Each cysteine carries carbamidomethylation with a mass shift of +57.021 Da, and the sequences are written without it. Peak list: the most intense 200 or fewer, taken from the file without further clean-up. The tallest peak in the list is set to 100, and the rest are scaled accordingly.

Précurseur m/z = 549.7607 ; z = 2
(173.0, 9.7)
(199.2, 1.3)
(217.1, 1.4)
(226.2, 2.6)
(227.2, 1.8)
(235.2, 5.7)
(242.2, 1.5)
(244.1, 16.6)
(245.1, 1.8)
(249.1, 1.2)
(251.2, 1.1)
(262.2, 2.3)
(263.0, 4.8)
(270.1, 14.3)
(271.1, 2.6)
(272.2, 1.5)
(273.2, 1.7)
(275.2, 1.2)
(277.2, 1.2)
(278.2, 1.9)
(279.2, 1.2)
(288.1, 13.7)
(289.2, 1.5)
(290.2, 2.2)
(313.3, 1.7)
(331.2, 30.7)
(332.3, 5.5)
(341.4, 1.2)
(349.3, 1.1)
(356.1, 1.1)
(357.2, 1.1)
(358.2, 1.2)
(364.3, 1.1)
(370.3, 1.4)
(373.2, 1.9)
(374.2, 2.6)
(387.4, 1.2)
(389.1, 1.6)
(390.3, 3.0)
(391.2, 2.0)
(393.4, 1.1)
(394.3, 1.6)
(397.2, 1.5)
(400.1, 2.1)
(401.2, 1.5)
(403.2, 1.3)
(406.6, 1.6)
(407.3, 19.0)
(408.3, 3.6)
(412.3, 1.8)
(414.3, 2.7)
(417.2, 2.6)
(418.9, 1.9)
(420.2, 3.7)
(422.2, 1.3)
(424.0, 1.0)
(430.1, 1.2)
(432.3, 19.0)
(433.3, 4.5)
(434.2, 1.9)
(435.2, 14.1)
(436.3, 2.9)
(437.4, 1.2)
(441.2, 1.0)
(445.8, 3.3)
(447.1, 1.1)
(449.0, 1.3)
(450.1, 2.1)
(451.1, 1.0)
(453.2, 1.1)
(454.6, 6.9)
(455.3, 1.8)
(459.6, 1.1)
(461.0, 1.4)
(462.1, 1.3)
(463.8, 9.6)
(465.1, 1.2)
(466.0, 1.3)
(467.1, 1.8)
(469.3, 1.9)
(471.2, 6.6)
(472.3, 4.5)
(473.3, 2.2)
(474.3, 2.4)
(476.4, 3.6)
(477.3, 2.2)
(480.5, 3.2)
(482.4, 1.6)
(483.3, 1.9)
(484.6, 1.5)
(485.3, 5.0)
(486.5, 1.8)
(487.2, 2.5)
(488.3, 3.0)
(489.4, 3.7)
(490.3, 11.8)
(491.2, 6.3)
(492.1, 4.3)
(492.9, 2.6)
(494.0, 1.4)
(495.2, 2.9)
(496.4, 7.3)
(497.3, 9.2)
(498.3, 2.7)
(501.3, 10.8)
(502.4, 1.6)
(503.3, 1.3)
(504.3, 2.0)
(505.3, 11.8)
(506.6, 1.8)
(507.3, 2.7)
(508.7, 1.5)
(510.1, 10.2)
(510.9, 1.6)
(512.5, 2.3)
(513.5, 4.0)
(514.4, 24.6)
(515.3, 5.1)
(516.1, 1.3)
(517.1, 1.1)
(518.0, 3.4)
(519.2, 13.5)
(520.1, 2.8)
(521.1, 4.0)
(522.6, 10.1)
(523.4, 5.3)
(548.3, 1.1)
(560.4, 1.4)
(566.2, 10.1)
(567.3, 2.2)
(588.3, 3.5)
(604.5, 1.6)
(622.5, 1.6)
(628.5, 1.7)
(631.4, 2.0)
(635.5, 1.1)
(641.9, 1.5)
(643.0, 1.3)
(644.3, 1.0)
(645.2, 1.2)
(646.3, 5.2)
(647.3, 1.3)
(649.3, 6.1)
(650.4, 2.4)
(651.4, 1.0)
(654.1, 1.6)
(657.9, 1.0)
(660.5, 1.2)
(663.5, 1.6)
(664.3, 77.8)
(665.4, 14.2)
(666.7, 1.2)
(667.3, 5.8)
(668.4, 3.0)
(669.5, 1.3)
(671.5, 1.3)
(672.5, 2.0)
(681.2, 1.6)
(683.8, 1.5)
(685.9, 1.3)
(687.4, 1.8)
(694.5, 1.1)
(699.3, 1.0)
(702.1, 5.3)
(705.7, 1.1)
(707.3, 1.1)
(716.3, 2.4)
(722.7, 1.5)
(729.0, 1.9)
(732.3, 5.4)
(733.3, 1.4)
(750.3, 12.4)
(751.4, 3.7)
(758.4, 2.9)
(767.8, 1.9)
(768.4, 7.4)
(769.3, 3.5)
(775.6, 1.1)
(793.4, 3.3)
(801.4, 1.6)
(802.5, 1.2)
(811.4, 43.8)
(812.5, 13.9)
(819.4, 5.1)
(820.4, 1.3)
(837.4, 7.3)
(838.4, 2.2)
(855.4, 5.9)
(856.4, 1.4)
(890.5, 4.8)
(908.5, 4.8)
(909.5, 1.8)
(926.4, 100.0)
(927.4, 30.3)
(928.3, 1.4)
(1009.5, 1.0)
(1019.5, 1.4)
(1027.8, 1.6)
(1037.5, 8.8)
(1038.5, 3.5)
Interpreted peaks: 244.1 (y2), 331.2 (y3), 432.3 (y4), 664.3 (y6), 811.4 (y7), 926.4 (y8), 463.8 (y8++), 514.4 (y9++), 173.0 (b2), 288.1 (b3), 435.2 (b4), 566.2 (b5), 667.3 (b6), 768.4 (b7), 855.4 (b8), 414.3 (y4-H2O), 646.3 (y6-H2O), 793.4 (y7-H2O), 908.5 (y8-H2O), 505.3 (y9-H2O++), 270.1 (b3-H2O), 417.2 (b4-H2O), 649.3 (b6-H2O), 750.3 (b7-H2O), 837.4 (b8-H2O), 433.3 (y4 13C), 436.3 (b4 13C), 567.3 (b5 13C), 647.3 (y6-H2O 13C), 650.4 (b6-H2O 13C), 665.4 (y6 13C), 668.4 (b6 13C), 751.4 (b7-H2O 13C), 769.3 (b7 13C), 812.5 (y7 13C), 838.4 (b8-H2O 13C), 856.4 (b8 13C), 909.5 (y8-H2O 13C), 927.4 (y8 13C)
Top candidate: ATDFMTTSPK
Probability: 99%
Close rivals: none
PTMs: none
Formula: C47H75N11O17S
Calculated mass: 1097.5063 Da
Mass error: +0.5 ppm
Explained intensity: 56%
Measured neutral mass: 1097.507 Da
Residues whose order the peaks leave open: P9-K10

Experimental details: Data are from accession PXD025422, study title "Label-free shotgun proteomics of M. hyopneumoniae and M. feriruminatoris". Species listed for the study: Mesomycoplasma hyopneumoniae 232 and Mycoplasma feriruminatoris. The digesting enzyme was trypsin. These are CID spectra acquired on LTQ Orbitrap Velos. MS2 resolution: low (0.5 m/z tolerance).